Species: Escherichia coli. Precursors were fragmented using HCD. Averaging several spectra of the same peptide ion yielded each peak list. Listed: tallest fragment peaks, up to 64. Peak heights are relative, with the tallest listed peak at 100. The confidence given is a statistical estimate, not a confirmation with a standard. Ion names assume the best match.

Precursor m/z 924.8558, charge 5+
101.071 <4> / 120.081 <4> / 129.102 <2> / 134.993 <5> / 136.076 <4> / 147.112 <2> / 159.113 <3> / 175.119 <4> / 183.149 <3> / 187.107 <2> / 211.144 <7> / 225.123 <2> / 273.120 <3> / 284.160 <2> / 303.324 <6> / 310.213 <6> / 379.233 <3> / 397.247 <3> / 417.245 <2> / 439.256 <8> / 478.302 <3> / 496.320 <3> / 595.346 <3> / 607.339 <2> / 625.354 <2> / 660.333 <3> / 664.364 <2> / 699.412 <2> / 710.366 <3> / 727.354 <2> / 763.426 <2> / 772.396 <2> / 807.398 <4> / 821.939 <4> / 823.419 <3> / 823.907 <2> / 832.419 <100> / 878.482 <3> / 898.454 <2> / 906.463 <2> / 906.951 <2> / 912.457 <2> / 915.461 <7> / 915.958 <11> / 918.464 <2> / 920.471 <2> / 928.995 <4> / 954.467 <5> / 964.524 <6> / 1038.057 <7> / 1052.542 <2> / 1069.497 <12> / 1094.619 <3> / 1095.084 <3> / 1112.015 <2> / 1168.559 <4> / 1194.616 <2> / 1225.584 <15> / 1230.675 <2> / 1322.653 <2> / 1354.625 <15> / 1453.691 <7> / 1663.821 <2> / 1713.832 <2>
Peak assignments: 175.119 (y(1)); 699.412 (y(7)); 772.396 (y(14)++); 821.939 (y(15)++); 878.482 (y(16)++); 928.995 (y(17)++); 964.524 (y(18)++); 1038.057 (y(19)++); 1094.619 (y(20)++); 1194.616 (y(22)++); 273.120 (b(3)); 1453.691 (b(39)+++); 920.471 (y(17)-NH3++); 101.071 (Imm-Q); 120.081 (Imm-F); 136.076 (Imm-Y)
Possible identities:
1. GSQM[Oxidation]QDLTQPQHIN[Deamidated]TMLYEAELFATLVDEHLVNHPGLAVSR, 0.50
2. GSQMQDLTQPQHIN[Deamidated]TM[Oxidation]LYEAELFATLVDEHLVNHPGLAVSR, 0.40
The doubt is over which residue is modified.